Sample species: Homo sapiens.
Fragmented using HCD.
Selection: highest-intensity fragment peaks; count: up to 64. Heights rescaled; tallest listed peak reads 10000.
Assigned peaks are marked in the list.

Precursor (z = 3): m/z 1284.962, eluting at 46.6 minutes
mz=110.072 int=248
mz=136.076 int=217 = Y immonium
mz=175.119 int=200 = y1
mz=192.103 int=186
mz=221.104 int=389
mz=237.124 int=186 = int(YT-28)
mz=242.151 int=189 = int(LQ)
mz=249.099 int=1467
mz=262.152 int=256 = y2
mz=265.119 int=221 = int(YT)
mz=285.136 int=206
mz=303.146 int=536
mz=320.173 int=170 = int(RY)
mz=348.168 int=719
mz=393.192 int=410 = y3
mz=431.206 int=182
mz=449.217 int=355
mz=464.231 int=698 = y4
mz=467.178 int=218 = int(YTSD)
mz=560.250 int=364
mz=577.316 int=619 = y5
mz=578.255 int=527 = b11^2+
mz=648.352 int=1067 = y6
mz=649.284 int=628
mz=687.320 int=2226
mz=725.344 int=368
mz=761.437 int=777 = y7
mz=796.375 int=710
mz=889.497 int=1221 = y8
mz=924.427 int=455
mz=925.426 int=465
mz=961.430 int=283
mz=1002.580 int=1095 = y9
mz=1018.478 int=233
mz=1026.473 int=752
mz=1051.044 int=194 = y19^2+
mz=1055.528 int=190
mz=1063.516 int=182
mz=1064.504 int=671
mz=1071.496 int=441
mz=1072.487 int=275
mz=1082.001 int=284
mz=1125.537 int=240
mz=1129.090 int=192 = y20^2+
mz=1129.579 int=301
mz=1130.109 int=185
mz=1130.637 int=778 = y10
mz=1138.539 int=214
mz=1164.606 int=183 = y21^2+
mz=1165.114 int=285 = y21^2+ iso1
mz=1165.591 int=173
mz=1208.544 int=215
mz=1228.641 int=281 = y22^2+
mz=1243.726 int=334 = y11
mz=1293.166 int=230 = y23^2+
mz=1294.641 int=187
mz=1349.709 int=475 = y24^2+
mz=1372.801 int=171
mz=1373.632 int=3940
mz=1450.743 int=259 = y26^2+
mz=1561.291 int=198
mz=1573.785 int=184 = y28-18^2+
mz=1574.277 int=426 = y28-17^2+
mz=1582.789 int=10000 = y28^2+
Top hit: SSSSSPRYTSDLEQARPQTSGEEELQLQLALAMSR
Confidence: 99%
Modified residues: none; Molecular formula: C159H262N48O61S; Monoisotopic mass: 3851.8596 Da; Matched intensity: 54%; Bonds covered: 19 of 34; Taxon: Homo sapiens; Precursor neutral mass: 3851.864 Da; Stretches of unproven order: S1-R7, Y8-T9, S10-D11, P17-E24